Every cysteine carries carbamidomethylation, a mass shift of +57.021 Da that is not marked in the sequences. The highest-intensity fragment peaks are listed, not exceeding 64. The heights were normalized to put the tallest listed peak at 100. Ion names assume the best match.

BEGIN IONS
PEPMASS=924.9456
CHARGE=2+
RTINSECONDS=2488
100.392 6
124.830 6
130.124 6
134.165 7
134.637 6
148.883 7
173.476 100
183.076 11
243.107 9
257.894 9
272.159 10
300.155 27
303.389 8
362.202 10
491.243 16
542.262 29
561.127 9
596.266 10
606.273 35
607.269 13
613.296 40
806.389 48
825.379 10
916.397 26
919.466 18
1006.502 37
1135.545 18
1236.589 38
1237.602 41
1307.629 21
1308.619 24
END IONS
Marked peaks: 183.076 (b_2-H2O) | 243.107 (internal NQ) | 272.159 (a_3) | 300.155 (b_3) | 362.202 (y_3) | 491.243 (y_4) | 542.262 (b_5) | 596.266 (b_6-NH3) | 606.273 (y_5) | 613.296 (b_6) | 806.389 (y_7) | 825.379 (b_8-H2O) | 919.466 (y_8) | 1006.502 (y_9) | 1135.545 (y_10) | 1236.589 (y_11) | 1237.602 (y_11 13C) | 1307.629 (y_12)
Peptide matches: {"(ac)-SAVNQATESLSIDETNK": "99%"}
Chemical formula: C75H125N21O33 | Calculated monoisotopic mass: 1847.8749 Da | Error: +1.0 ppm | Explained intensity: 65% | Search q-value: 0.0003 | Neutral mass: 1847.877 Da

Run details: The sample was sourced from Schizosaccharomyces japonicus. Conditions of this sample: material: vegetative cells; genotype: Pab2-TurboID fusion; treatment: bait: Pab2-TurboID proximity labeling; extract: streptavidin enrichment of biotinylated proteins. The proteins underwent trypsin digestion. Fragmentation by HCD; spectra measured on Orbitrap Fusion.